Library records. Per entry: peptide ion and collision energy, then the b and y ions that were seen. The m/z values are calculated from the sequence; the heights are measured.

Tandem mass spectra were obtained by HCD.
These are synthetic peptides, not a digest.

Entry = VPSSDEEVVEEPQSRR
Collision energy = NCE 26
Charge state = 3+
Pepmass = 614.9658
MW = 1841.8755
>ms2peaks
(197.128, 9) (b2)
(322.185, 3) (y5++)
(386.707, 6) (y6++)
(500.762, 3) (y8++)
(550.296, 6) (y9++)
(614.818, 26) (y10++)
(679.339, 12) (y11++)
(736.852, 9) (y12++)
(780.368, 29) (y13++)
(823.884, 100) (y14++)
(872.411, 62) (y15++)

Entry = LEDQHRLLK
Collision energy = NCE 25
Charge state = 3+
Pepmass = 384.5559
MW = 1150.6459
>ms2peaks
(147.113, 15) (y1)
(243.134, 8) (b2)
(260.197, 1) (y2)
(333.724, 3) (y5++)
(358.161, 1) (b3)
(390.193, 4) (b6++)
(397.753, 13) (y6++)
(446.735, 9) (b7++)
(455.267, 57) (y7++)
(519.788, 100) (y8++)
(529.382, 2) (y4)
(666.441, 7) (y5)
(779.379, 2) (b6)
(892.464, 6) (b7)

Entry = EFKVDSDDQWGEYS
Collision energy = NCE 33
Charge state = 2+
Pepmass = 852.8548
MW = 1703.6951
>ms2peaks
(106.050, 4) (y1)
(269.113, 100) (y2)
(277.118, 8) (b2)
(405.213, 10) (b3)
(504.282, 18) (b4)
(619.309, 18) (b5)
(821.368, 9) (b7)
(936.395, 14) (b8)
(1064.453, 24) (b9)
(1250.532, 9) (b10)
(1307.554, 6) (b11)
(1436.596, 13) (b12)

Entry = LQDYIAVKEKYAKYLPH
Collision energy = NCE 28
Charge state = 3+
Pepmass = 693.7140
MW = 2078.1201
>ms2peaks
(156.077, 34) (y1)
(242.150, 49) (b2)
(253.130, 100) (y2)
(357.177, 30) (b3)
(364.708, 2) (y6++)
(366.214, 9) (y3)
(446.240, 4) (y7++)
(510.287, 5) (y8++)
(520.240, 9) (b4)
(529.277, 7) (y4)
(574.809, 5) (y9++)
(633.324, 2) (b5)
(638.856, 11) (y10++)
(657.372, 7) (y5)
(676.366, 3) (b11++)
(688.390, 13) (y11++)
(704.361, 3) (b6)
(723.909, 34) (y12++)
(728.409, 8) (y6)
(775.932, 2) (b13++)
(780.451, 23) (y13++)
(857.464, 3) (b14++)
(861.983, 23) (y14++)
(891.472, 10) (y7)
(914.006, 5) (b15++)
(919.496, 98) (y15++)
(962.533, 4) (b16++)
(983.525, 20) (y16++)
(1019.567, 4) (y8)
(1060.567, 2) (b9)
(1148.610, 6) (y9)
(1188.662, 1) (b10)
(1276.705, 6) (y10)
(1375.773, 2) (y11)
(1446.810, 1) (y12)
(1713.921, 2) (b14)

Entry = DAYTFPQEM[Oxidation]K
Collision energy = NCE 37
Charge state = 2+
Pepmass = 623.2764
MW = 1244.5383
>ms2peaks
(147.113, 12) (y1)
(187.071, 29) (b2)
(294.148, 22) (y2)
(324.655, 10) (y5++)
(350.135, 14) (b3)
(423.191, 16) (y3)
(451.182, 6) (b4)
(551.249, 8) (y4)
(648.302, 100) (y5)
(795.371, 18) (y6)
(896.418, 10) (y7)

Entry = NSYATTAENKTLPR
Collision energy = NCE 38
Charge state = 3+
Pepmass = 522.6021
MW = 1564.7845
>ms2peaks
(175.119, 20) (y1)
(202.082, 34) (b2)
(272.172, 63) (y2)
(307.703, 5) (y5++)
(364.724, 11) (y6++)
(365.146, 19) (b3)
(385.256, 33) (y3)
(429.246, 7) (y7++)
(464.764, 33) (y8++)
(486.303, 100) (y4)
(515.288, 42) (y9++)
(565.812, 46) (y10++)
(601.330, 46) (y11++)
(614.398, 37) (y5)
(682.862, 7) (y12++)
(728.441, 70) (y6)
(857.484, 64) (y7)
(928.521, 71) (y8)
(1029.569, 39) (y9)
(1130.616, 22) (y10)
(1201.654, 6) (y11)

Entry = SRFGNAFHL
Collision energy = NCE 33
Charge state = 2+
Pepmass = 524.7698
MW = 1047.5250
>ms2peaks
(132.102, 1) (y1)
(244.140, 3) (b2)
(269.161, 37) (y2)
(317.159, 2) (b6++)
(416.229, 2) (y3)
(459.222, 15) (b8++)
(562.273, 5) (b5)
(633.310, 34) (b6)
(658.331, 2) (y6)
(780.379, 100) (b7)
(805.399, 3) (y7)
(917.438, 3) (b8)